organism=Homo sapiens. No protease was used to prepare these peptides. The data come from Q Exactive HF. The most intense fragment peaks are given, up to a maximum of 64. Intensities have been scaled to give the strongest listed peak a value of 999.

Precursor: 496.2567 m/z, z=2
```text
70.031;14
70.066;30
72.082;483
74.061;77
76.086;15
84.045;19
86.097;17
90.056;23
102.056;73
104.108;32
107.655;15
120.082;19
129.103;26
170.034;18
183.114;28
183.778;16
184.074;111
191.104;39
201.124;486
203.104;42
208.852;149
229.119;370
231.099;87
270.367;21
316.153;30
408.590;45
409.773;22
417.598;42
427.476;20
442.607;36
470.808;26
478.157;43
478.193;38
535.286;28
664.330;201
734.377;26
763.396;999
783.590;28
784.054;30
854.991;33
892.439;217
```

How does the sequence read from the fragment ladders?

For the precursor at m/z 496.2567 in charge state 2+, the neutral mass is 990.499 Da.

y ions in order from the C-terminus, measured from water plus a proton (19.018):
y1 90.056: +71.038 = A
y2 191.104: +101.048 = T
y(n) 535.286: +344.182 = residues not identified by this step
y(n) 664.330: +129.044 = E
y(n) 763.396: +99.066 = V
y(n) 892.439: +129.043 = E
From the final y ion to the whole peptide (MH+): 99.07 = V

So far the sequence reads VEVE<344.182>TA, with masses in place of the unread parts.

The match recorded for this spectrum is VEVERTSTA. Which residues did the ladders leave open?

344.182 = RTS (calculated 344.181)
Peptide mass: 990.498 Da (calculated).

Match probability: 0.99
What each peak is: immonium V 72.082; immonium T 74.061; immonium E-H2O 84.045; y_1 90.056; immonium E 102.056; y_2 191.104; a_2 201.124; b_2 229.119; y_5 535.286; y_6 664.330; y_7 763.396; y_8 892.439